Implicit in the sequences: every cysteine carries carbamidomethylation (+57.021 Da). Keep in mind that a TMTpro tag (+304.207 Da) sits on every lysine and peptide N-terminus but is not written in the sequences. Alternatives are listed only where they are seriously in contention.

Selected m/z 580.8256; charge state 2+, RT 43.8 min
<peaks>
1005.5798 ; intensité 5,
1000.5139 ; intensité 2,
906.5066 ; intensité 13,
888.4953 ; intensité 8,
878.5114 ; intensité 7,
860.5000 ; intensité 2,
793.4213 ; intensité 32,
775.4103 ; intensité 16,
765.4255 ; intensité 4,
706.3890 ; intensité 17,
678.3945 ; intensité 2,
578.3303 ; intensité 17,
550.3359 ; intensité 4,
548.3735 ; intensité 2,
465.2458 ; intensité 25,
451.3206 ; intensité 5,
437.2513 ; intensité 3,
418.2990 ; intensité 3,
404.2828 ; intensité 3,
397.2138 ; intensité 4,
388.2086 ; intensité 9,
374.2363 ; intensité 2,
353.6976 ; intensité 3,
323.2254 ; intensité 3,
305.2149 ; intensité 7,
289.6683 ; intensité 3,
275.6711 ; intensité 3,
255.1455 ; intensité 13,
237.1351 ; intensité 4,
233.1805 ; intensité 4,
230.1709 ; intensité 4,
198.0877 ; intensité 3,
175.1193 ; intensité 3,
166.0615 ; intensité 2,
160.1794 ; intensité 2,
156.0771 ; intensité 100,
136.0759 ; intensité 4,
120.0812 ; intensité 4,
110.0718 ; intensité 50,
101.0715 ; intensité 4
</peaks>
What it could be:
- CIQSLVH (99%)
PTMs: only the fixed ones
Chemical formula: C44[13C]7H86N12[15N]2O14S
Calculated monoisotopic mass: 1159.6344 Da
Explained intensity: 83%
Termini: one end was not made by the enzyme
Stretches of unproven order: none
Fragment matches:
<peaks>
1005.5798 ; intensité 5 (b6),
1000.5139 ; intensité 2 (?),
906.5066 ; intensité 13 (b5),
888.4953 ; intensité 8 (b5-H2O),
878.5114 ; intensité 7 (a5),
860.5000 ; intensité 2 (?),
793.4213 ; intensité 32 (b4),
775.4103 ; intensité 16 (b4-H2O),
765.4255 ; intensité 4 (a4),
706.3890 ; intensité 17 (b3),
678.3945 ; intensité 2 (a3),
578.3303 ; intensité 17 (b2),
550.3359 ; intensité 4 (a2),
548.3735 ; intensité 2 (?),
465.2458 ; intensité 25 (b1),
451.3206 ; intensité 5 (?),
437.2513 ; intensité 3 (a1),
418.2990 ; intensité 3 (?),
404.2828 ; intensité 3 (?),
397.2138 ; intensité 4 (?),
388.2086 ; intensité 9 (?),
374.2363 ; intensité 2 (?),
353.6976 ; intensité 3 (?),
323.2254 ; intensité 3 (?),
305.2149 ; intensité 7 (whole tag),
289.6683 ; intensité 3 (?),
275.6711 ; intensité 3 (?),
255.1455 ; intensité 13 (y2),
237.1351 ; intensité 4 (y2-H2O),
233.1805 ; intensité 4 (?),
230.1709 ; intensité 4 (?),
198.0877 ; intensité 3 (?),
175.1193 ; intensité 3 (?),
166.0615 ; intensité 2 (?),
160.1794 ; intensité 2 (?),
156.0771 ; intensité 100 (y1),
136.0759 ; intensité 4 (?),
120.0812 ; intensité 4 (?),
110.0718 ; intensité 50 (imm(H)),
101.0715 ; intensité 4 (imm(Q))
</peaks>

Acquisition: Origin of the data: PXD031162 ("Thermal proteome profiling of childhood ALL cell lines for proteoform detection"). Species sampled: Homo sapiens. Conditions of this sample: material: cells; health: childhood B cell precursor acute lymphoblastic leukemia; extract: soluble protein after heat treatment; fraction: 55. Protease: trypsin. Mass spectrometer: Q Exactive HF. Fragmentation method: HCD.